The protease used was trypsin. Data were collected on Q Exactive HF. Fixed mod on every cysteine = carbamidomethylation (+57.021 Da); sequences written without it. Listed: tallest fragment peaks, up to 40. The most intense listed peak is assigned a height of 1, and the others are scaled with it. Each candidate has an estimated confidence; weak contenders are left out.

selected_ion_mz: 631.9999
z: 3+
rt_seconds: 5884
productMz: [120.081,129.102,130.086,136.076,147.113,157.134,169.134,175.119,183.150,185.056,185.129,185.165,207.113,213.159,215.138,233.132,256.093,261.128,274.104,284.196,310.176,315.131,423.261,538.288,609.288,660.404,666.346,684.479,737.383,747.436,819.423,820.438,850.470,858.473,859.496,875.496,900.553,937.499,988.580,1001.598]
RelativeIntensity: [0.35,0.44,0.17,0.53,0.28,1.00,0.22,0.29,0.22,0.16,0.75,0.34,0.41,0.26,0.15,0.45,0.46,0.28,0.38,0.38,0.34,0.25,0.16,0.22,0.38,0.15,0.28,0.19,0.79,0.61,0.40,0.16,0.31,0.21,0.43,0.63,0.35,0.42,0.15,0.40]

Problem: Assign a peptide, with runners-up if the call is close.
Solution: {"AIVIESSQESLAQDIYK": 0.99}

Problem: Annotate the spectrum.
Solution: {"147.11": "y1 +K", "310.18": "y2 +Y", "423.26": "y3 +I", "538.29": "y4 +D", "666.35": "y5 +Q", "737.38": "y6 +A", "850.47": "y7 +L", "937.50": "y8 +S", "185.13": "b2 +AI", "284.20": "b3 +V", "129.10": "y1-H2O", "130.09": "y1-NH3", "157.13": "a2", "315.13": "int. AQD", "136.08": "immonium Y"}

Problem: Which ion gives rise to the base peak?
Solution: m/z 157.134 represents a2, namely the first 2 residues (AI), charge 1+, minus CO.